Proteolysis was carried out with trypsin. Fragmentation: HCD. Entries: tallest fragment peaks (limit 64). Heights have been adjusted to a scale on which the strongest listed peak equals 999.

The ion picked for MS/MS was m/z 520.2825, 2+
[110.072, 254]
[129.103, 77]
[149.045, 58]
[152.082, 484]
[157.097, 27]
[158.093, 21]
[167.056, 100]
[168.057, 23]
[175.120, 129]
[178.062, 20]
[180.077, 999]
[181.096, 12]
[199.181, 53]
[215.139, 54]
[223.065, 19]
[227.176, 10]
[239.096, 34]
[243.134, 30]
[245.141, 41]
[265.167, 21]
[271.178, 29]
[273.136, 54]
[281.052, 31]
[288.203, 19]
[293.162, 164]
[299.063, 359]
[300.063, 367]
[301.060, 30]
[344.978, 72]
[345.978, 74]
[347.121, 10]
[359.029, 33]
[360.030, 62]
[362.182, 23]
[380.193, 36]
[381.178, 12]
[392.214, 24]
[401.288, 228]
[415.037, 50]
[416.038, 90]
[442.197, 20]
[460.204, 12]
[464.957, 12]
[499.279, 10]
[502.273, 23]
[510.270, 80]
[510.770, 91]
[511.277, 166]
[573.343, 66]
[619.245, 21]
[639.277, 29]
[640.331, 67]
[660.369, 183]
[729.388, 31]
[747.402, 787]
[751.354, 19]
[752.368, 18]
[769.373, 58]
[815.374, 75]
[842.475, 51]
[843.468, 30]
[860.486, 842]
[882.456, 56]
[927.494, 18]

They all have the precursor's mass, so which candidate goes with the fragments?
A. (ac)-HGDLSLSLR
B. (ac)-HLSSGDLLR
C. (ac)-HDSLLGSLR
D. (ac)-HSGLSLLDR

The answer is B, (ac)-HLSSGDLLR. Matched b and y ions stand at 5 for A, 11 for B, 5 for C and 3 for D.

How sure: high
Labelled peaks: 175.120 is y1, 288.203 is y2, 401.288 is y3, 573.343 is y5, 660.369 is y6, 747.402 is y7, 860.486 is y8, 180.077 is b1, 293.162 is b2, 380.193 is b3, 639.277 is b6, 158.093 is y1-NH3, 271.178 is y2-NH3, 729.388 is y7-H2O, 842.475 is y8-H2O, 843.468 is y8-NH3, 362.182 is b3-H2O, 152.082 is a1, 265.167 is a2, 511.277 is parent-H2O(2+), 199.181 is internal LL-CO, 227.176 is internal LL, 347.121 is internal SSGD, 110.072 is imm. H